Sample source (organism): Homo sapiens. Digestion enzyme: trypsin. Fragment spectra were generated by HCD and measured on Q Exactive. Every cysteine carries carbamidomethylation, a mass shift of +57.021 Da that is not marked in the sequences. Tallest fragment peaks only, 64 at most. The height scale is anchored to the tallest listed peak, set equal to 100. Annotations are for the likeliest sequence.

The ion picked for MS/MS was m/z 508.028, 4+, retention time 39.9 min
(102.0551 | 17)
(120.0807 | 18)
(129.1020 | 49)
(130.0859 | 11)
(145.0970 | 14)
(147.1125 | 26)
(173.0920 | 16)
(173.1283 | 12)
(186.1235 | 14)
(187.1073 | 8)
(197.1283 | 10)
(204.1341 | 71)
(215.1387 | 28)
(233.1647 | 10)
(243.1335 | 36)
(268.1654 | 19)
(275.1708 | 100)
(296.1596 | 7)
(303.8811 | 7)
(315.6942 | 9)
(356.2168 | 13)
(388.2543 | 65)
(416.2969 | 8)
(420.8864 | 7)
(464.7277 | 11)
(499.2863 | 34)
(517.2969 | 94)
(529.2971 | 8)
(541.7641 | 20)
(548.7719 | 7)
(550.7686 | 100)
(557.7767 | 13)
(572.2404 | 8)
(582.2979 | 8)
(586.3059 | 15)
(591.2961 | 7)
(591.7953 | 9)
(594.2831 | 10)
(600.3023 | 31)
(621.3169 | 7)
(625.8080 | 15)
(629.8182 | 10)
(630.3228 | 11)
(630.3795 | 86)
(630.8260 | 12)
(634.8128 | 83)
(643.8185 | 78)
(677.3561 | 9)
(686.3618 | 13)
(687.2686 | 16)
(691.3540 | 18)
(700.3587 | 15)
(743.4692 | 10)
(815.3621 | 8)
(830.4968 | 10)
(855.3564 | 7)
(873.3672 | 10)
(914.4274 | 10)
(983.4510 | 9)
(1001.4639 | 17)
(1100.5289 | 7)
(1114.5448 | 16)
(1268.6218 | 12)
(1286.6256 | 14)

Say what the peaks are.
- 102.0551: immonium E
- 129.1020: y1-H2O
- 130.0859: y1-NH3
- 145.0970: a2
- 147.1125: y1
- 173.0920: b2
- 186.1235: y2-H2O
- 187.1073: y2-NH3
- 197.1283: TL-H2O internal
- 204.1341: y2
- 215.1387: TL internal
- 243.1335: LE internal
- 268.1654: b3-H2O
- 275.1708: y3
- 315.6942: y6²⁺
- 356.2168: ILE internal
- 388.2543: y4
- 499.2863: y5-H2O
- 517.2969: y5
- 529.2971: b5
- 541.7641: b10-H2O²⁺
- 550.7686: b10²⁺
- 591.2961: b11-H2O²⁺
- 591.7953: b11-NH3²⁺
- 600.3023: b11²⁺
- 630.3795: y6
- 634.8128: b12-H2O²⁺
- 643.8185: b12²⁺
- 691.3540: b13-H2O²⁺
- 700.3587: b13²⁺
- 743.4692: y7
- 830.4968: y8
- 1100.5289: b10
- 1268.6218: b12-H2O
- 1286.6256: b12

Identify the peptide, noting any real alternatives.
ATLKDDRGQDVSILEIAGK
How sure: 99%

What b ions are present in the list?
b2, b5, b10, b11, b12 and b13.